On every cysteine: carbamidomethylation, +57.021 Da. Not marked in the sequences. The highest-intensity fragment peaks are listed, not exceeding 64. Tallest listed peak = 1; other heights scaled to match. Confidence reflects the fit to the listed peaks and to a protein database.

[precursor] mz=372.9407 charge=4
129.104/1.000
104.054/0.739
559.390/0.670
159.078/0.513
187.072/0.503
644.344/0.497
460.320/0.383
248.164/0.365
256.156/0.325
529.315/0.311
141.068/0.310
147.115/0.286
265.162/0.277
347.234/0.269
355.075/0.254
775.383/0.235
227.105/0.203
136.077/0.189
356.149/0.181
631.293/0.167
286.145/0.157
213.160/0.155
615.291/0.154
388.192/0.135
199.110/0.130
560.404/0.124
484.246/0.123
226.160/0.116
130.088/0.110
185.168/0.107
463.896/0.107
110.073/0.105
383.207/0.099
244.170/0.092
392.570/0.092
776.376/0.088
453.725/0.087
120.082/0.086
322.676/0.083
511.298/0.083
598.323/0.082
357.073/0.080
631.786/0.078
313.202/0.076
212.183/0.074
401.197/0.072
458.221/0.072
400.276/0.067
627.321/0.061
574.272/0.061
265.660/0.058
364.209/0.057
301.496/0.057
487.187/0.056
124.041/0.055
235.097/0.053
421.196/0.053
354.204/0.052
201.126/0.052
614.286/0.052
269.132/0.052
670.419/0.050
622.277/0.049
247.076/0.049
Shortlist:
* VKPEEMMDERPK, 0.99
Elemental formula: C62H105N17O21S2
Monoisotopic mass: 1487.7112 Da
Matched intensity: 47%
Bond coverage: 9 of 11
Annotation:
104.054	immonium M
129.104	y1-H2O
130.088	y1-NH3
147.115	y1
226.160	y2-H2O
244.170	y2
256.156	y4-H2O²⁺
265.162	y4²⁺
322.676	y5²⁺
356.149	internal PEE
383.207	internal ERP
388.192	y6²⁺
400.276	y3
421.196	y10³⁺
453.725	y7²⁺
463.896	y11³⁺
484.246	internal KPEE
511.298	y4-H2O
529.315	y4
614.286	b10-H2O²⁺
622.277	y10-H2O²⁺
627.321	y5-NH3
631.293	y10²⁺
644.344	y5
775.383	y6

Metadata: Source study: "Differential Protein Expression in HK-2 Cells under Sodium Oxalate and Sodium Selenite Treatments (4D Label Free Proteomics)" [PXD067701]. Sample: Homo sapiens. Experimental condition: strain: HK-2; material: cells. The protease here was trypsin. Precursors were fragmented using HCD; instrument: Q Exactive.